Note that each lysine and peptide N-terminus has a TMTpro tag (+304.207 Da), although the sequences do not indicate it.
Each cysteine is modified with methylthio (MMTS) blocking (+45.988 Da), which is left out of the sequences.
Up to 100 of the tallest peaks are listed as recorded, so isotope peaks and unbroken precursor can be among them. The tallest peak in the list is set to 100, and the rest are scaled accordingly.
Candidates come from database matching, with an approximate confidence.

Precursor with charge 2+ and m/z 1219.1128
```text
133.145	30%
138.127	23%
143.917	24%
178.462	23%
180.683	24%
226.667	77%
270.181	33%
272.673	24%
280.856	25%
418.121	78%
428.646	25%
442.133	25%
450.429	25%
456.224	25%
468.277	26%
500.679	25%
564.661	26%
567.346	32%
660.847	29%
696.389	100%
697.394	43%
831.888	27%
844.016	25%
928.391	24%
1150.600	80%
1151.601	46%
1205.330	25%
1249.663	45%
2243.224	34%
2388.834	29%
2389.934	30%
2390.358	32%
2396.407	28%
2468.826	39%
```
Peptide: YVEPIEDVPCGNIVGLVGVD, probability 90%
Modifications: only the fixed ones
Chemical formula: C102[13C]7H174N22[15N]2O34S2
Calculated monoisotopic mass: 2436.2241 Da
Error: -5.4 ppm
Bonds covered: 5 of 19
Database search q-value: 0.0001
From protein: Elongation factor 2 (EEF2, P13639)
Position in protein: 457-476
Taxon: Homo sapiens
Order not shown by the fragments: P4-D7, P9-D20
Marked peaks:
133.145  reporter
270.181  internal IVG
418.121  internal PCGN
468.277  b1
567.346  b2
696.389  b3
697.394  b3+i
1150.600  b7
1151.601  b7+i
1249.663  b8

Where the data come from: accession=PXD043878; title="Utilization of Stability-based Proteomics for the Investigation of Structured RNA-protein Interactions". Sample origin: Homo sapiens. Sample details: strain: LNCaP; material: nuclear lysate. The proteins underwent trypsin digestion. The instrument in this experiment was Orbitrap Exploris 480; ions were fragmented by HCD.